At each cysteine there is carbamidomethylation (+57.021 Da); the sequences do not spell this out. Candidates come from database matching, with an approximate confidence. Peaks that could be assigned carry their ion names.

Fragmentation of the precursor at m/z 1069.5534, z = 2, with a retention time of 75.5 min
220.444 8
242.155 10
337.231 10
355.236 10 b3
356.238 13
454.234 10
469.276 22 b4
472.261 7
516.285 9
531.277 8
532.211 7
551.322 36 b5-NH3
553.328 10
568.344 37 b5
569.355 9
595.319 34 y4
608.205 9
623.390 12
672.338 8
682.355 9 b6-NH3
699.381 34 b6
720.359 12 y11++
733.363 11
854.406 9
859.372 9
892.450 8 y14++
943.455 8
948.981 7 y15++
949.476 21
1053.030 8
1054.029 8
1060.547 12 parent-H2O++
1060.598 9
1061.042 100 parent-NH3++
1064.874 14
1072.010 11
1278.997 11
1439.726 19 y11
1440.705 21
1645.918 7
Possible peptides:
#1 QLLNVMPEYNILDKYER [strong, 90%]
Modified residues: none; Elemental formula: C96H152N24O29S; Calculated monoisotopic mass: 2137.0878 Da; Matched intensity: 55%; Bonds covered: 6 of 16; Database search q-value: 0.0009; Observed mass: 2137.092 Da

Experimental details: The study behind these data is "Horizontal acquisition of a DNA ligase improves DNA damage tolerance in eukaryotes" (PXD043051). Organism of origin: Adineta vaga. Sample conditions: material: whole animal soluble protein extract. Proteins were digested with trypsin. For these measurements the instrument was timsTOF Pro.